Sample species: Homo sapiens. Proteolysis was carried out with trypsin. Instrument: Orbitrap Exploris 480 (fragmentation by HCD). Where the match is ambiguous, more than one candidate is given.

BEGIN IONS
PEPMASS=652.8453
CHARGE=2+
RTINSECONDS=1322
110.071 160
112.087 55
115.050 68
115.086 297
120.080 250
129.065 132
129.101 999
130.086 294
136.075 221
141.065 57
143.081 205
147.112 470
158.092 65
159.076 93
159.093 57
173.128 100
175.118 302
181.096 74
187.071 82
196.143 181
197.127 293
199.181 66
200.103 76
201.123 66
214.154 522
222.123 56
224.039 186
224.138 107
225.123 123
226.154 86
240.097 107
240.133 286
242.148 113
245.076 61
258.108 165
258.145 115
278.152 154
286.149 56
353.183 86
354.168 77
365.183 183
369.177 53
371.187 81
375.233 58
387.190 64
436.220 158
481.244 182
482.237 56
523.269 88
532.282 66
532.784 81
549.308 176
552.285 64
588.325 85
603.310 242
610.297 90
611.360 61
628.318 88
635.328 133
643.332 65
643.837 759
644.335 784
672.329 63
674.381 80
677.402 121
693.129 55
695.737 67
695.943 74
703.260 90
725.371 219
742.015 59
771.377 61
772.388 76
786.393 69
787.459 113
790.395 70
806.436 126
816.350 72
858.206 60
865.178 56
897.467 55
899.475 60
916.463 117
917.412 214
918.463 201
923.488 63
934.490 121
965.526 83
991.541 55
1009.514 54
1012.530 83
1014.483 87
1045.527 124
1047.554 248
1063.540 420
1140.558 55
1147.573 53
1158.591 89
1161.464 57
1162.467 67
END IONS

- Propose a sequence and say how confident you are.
  QIEQEKLASMK
Est. probability: 99%

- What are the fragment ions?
  y1 +K (147.11), y2 +M (278.15), y3 +S (365.18), y4 +A (436.22), y5 +L (549.31), y6 +K (677.40), y7 +E (806.44), y8 +Q (934.49), y9 +E (1063.54), y9^2 (532.28), b2 +QI (242.15), b3 +E (371.19), b10 (1158.59), y1-18 (129.10), y1-17 (130.09), y9-18 (1045.53), y9-18^2 (523.27), b2-18 (224.14), b2-17 (225.12), b3-18 (353.18), b3-17 (354.17), b4-18 (481.24), b8-17 (923.49), b9-18 (1009.51), b10-18 (1140.56), a2 (214.15), precursor-18^2 (643.84), precursor-17^2 (644.34), y9^2+i (532.78)

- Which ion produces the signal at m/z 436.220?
  m/z 436.220 corresponds to y4, i.e. the last 4 residues (ASMK), charge 1+.